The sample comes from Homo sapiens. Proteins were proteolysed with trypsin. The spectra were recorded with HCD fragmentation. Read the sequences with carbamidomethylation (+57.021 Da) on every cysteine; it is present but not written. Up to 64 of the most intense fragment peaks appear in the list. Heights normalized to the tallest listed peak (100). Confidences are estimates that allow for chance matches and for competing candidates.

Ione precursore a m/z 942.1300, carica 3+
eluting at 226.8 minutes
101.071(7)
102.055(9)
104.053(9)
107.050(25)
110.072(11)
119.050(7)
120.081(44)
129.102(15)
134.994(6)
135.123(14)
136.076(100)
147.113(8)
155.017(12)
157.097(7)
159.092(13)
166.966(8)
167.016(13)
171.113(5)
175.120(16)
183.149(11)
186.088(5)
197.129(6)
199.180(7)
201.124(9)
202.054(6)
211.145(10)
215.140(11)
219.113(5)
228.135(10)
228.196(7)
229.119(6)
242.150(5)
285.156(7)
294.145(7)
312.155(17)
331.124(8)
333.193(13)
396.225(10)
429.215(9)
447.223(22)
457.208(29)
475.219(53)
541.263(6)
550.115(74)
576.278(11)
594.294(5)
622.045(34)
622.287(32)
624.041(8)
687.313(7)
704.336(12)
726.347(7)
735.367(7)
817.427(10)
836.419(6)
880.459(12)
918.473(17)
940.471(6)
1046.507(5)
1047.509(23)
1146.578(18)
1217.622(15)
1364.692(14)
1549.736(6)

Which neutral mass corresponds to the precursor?
2823.368 Da, calculated as (m/z − 1.00728) × 3.

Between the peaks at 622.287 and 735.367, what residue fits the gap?
Observed difference: 113.080. Matching residue: leucine or isoleucine (L/I). Residue mass: 113.084.

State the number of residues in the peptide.
It has 25 residues.

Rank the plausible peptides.
[Gln->pyro-Glu]-QVTYFITGGDPLGQFAVETIQNEWK - 0.99

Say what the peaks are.
101.071 -> Imm-Q, 102.055 -> Imm-E, 120.081 -> Imm-F, 129.102 -> y1-H2O+, 136.076 -> Imm-Y, 147.113 -> y1+, 159.092 -> Imm-W, 171.113 -> LG internal, 183.149 -> PL-CO internal, 186.088 -> GQ internal, 197.129 -> IT-H2O internal, 201.124 -> VT internal, 211.145 -> PL internal, 215.140 -> IT internal, 219.113 -> FA internal, 229.119 -> VE internal, 242.150 -> IQ internal, 294.145 -> b3-H2O+, 312.155 -> b3+, 331.124 -> TGGD internal, 333.193 -> y2+, 396.225 -> PLGQ internal, 447.223 -> a4+, 457.208 -> b4-H2O+, 475.219 -> b4+, 576.278 -> y4+, 594.294 -> a5+, 622.287 -> b5+, 687.313 -> y5-NH3+, 704.336 -> y5+, 735.367 -> b6+, 817.427 -> y6+, 836.419 -> b7+, 880.459 -> y15++, 918.473 -> y7+, 1047.509 -> y8+, 1146.578 -> y9+, 1217.622 -> y10+, 1364.692 -> y11+